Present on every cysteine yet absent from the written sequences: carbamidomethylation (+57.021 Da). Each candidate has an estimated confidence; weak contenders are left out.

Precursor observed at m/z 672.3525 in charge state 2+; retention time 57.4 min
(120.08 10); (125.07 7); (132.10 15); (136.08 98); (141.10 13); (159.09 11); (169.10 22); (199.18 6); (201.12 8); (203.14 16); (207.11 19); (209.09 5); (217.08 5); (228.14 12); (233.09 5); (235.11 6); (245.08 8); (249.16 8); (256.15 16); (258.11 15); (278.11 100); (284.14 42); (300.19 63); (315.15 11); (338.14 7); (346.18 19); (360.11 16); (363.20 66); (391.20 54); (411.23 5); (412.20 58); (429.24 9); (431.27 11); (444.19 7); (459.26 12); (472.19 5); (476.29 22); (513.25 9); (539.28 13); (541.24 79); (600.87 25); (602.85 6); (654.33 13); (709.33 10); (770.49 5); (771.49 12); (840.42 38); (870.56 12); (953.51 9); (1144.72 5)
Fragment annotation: 132.10 y1; 136.08 imm Y; 141.10 internal PA-CO; 159.09 imm W; 169.10 internal PA; 203.14 y2; 256.15 internal PW-CO; 258.11 internal QE; 278.11 b3; 284.14 internal PW; 300.19 y3; 315.15 internal WQ; 363.20 a4; 391.20 b4; 412.20 internal PWQ; 429.24 y4; 444.19 internal WQE; 539.28 y5-H2O; 541.24 internal PWQE; 709.33 internal PWQEPA; 840.42 y7; 953.51 y8
Interpretation: GGYILPWQEPAL
Assignment confidence: 0.99
Elemental formula: C65H94N14O17; Calculated mass: 1342.6921 Da; Matched intensity: 73%; Cleavages seen: 7 of 11; Protein match: Maltase-glucoamylase (MGAM, O43451); Protein's organism: Homo sapiens; Measured neutral mass: 1342.690 Da; Stretches of unproven order: G1-Y3, P6-Q8

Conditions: The sample was prepared from Homo sapiens. Enzyme: trypsin. Instrument used: Orbitrap Exploris 480. Fragmentation used: HCD.